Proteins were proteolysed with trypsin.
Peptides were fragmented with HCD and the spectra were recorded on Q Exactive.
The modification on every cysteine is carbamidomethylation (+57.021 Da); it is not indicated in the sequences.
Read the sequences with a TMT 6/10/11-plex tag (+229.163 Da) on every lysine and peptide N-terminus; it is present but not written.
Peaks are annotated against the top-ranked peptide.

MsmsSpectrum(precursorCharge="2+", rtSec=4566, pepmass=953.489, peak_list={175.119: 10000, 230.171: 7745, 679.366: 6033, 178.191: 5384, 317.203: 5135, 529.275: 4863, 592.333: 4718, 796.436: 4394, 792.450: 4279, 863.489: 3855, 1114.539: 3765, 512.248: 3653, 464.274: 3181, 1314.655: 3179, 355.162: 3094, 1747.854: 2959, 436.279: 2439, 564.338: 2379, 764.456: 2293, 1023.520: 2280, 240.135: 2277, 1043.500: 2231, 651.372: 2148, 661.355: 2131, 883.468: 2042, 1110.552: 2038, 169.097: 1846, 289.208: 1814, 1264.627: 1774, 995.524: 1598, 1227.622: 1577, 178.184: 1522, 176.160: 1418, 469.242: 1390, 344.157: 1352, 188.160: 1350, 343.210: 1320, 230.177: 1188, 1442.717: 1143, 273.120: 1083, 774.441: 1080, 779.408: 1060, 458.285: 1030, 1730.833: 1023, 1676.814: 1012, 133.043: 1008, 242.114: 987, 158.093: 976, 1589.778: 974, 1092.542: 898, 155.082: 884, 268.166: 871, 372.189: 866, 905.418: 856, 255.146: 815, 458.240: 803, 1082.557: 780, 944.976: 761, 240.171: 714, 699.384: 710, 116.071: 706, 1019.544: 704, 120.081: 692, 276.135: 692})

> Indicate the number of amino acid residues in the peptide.
Residue count: 16.

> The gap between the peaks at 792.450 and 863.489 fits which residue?
Subtraction gives 71.039, which matches the residue mass of alanine (A) (71.037).

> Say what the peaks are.
F immonium	120.081
C(cam) immonium	133.043
PG internal	155.082
y1-NH3+	158.093
PA internal	169.097
y1+	175.119
whole tag	230.171
PAA internal	240.135
SPG internal	242.114
PGL internal	268.166
y2-NH3+	273.120
FQ internal	276.135
a1+	289.208
b1+	317.203
y3-NH3+	344.157
PAAD internal	355.162
a2+	436.279
b2+	464.274
y5-NH3+	512.248
y5+	529.275
a3+	564.338
b3+	592.333
a4+	651.372
b4-H2O+	661.355
b4+	679.366
y7+	699.384
a5+	764.456
b5-H2O+	774.441
y8-NH3+	779.408
b5+	792.450
y8+	796.436
b6+	863.489
y9+	883.468
precursor-NH3++	944.976
a7+	995.524
b7+	1023.520
y10+	1043.500
a8+	1082.557
b8-H2O+	1092.542
b8+	1110.552
y11+	1114.539
y12+	1227.622
b10+	1264.627
y13+	1314.655
y14+	1442.717
y15+	1589.778

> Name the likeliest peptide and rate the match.
#1 SFQSLACSPGLPAADR: confident

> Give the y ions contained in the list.
y1, y5, y7, y8, y9, y10, y11, y12, y13, y14 and y15.